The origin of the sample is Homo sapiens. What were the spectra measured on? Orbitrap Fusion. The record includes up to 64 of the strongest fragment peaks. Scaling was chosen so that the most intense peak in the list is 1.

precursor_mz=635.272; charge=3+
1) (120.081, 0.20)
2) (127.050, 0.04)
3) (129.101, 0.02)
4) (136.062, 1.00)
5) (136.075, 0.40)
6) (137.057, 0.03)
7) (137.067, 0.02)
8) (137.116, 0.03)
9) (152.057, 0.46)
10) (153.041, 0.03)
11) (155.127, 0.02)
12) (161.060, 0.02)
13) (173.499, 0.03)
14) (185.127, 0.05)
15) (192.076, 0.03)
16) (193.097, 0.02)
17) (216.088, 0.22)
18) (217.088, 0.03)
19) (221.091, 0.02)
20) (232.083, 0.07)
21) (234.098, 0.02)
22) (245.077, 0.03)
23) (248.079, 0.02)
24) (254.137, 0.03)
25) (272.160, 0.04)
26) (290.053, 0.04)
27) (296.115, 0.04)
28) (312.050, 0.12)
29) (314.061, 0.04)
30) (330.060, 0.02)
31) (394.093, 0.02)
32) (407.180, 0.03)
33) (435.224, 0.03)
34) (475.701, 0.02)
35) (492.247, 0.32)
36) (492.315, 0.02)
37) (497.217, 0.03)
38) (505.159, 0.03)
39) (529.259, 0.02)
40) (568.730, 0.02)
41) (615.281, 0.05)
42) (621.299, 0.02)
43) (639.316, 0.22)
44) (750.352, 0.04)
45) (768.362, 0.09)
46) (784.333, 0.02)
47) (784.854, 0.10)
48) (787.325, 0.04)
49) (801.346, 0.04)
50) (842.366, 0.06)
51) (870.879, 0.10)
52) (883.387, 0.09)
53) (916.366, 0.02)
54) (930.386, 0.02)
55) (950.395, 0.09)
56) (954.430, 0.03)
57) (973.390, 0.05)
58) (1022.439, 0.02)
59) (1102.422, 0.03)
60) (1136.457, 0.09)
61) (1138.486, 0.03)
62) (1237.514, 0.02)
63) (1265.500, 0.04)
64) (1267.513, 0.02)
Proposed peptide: YGDFR(+10.01)ADDADEFGYSR(+10.01), 0.99
Chemical formula: C70[13C]12H110N14[15N]8O30
Monoisotopic mass: 1902.7924 Da
Bond coverage: 11 of 15
Organism: Homo sapiens
Precursor neutral mass: 1902.794 Da
Residues whose order the peaks leave open: F4-D8
Peak identities: Imm-F 120.081; Imm-Y 136.075; y1+ 185.127; a2+ 193.097; int. DE-CO 217.088; b2+ 221.091; int. DE 245.077; y2+ 272.160; y3+ 435.224; b8++ 475.701; y4+ 492.247; b10++ 568.730; y5-H2O+ 621.299; y5+ 639.316; y6-H2O+ 750.352; y6+ 768.362; y13++ 784.854; y14++ 842.366; y15++ 870.879; y7+ 883.387; b8+ 950.395; y8+ 954.430; b10+ 1136.457; y11-H2O+ 1237.514; b11+ 1265.500